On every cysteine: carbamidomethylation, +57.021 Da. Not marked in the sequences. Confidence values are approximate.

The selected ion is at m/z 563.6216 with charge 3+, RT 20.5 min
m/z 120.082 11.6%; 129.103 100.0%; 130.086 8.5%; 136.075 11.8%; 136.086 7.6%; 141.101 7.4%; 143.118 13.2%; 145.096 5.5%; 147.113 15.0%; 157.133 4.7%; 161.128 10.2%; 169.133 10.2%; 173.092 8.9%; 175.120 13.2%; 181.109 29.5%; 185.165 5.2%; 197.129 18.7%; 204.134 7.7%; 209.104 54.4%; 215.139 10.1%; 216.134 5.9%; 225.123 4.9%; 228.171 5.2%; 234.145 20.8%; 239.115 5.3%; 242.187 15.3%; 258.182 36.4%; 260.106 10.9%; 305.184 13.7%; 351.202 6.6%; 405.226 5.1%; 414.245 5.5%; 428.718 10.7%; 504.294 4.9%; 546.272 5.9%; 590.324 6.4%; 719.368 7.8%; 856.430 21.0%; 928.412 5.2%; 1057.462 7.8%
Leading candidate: no peptide assigned

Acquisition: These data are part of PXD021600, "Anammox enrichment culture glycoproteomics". Species in the dataset: Candidatus Kuenenia stuttgartensis and Candidatus Brocadia sapporoensis. Experimental condition: material: enrichment culture biomass. Proteins were digested with trypsin. Setup: Q Exactive, HCD.